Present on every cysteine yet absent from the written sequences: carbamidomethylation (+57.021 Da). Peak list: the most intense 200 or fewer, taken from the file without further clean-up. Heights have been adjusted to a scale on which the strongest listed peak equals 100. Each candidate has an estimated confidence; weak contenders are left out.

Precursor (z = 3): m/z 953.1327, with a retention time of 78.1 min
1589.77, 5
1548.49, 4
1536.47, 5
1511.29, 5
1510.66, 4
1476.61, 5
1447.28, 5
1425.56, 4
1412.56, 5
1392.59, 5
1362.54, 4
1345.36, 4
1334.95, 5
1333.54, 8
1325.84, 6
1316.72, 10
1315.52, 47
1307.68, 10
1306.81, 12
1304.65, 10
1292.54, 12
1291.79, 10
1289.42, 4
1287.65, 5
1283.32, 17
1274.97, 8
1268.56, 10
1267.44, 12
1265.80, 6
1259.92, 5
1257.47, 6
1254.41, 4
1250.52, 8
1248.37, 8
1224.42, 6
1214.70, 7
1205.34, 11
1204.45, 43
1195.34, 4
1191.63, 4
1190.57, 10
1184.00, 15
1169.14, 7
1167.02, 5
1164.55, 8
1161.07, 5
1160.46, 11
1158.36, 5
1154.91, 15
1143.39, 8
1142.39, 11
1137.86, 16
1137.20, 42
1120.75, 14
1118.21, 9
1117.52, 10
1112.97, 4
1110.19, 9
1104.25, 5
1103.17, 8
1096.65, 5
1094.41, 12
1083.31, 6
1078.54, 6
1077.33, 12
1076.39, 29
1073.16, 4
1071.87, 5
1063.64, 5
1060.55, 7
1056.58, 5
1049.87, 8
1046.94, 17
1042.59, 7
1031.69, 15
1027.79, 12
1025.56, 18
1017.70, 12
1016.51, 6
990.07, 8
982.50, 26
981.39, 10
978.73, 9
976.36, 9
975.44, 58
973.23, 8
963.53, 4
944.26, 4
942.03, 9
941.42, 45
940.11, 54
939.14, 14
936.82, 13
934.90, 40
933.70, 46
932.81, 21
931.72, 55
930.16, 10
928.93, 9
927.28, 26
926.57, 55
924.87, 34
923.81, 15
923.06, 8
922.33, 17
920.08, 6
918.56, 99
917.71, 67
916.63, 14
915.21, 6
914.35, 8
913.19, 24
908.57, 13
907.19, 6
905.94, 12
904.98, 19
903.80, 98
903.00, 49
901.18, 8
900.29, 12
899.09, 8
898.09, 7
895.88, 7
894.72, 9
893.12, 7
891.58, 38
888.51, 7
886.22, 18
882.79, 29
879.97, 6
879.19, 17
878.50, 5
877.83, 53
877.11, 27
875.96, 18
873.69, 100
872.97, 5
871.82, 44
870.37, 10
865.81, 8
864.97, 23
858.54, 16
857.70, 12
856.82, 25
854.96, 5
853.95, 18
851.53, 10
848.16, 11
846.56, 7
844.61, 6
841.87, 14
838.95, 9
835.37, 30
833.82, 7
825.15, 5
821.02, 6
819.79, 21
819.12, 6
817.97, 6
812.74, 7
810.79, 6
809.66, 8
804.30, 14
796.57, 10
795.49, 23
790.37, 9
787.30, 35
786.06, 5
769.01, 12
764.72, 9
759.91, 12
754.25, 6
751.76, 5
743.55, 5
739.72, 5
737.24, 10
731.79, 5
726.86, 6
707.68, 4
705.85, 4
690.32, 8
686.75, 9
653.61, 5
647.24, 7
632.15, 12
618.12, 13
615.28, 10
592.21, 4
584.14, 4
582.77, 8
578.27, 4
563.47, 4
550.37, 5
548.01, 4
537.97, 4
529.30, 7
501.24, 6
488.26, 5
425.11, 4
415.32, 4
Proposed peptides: {"NLPYSGHLVSTVNNGDITGNWNDLTR": "high"}
PTMs: none
Elemental formula: C123H189N37O42
Calculated mass: 2856.3791 Da
Error: -1.0 ppm
Intensity explained: 17%
Bonds covered: 12 of 25
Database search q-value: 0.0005
Source protein: Uncharacterized protein (A0A220K8I5)
Residues: 325-350
Precursor neutral mass: 2856.376 Da
Order not shown by the fragments: N1-L2, Y4-S5, G6-V9, S10-V12, N13-G15, D16-I17, N22-L24, T25-R26
Peak assignments:
* 918.56 = y7+
* 975.44 = y8+
* 877.83 = y24+++
* 1315.52 = y24++
* 891.58 = b17++
* 1076.39 = y9+
* 795.49 = y14++
* 939.14 = y17++
* 804.30 = y6+
* 1120.75 = b21++
* 1077.33 = y9+ iso1
* 1267.44 = y23++
* 1027.79 = b20++
* 1142.39 = y21++
* 615.28 = b6-NH3+
* 1291.79 = b24++
* 1304.65 = y11+
* 942.03 = b18++
* 976.36 = y8+ iso1
* 1589.77 = y14+

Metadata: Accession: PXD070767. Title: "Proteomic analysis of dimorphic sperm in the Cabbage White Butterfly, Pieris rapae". Sample from Pieris rapae rapae. The proteins were cleaved with trypsin. Fragmentation by CID; spectra measured on Orbitrap Fusion Lumos. Fragments were measured at unit resolution, so match them within 0.5 m/z.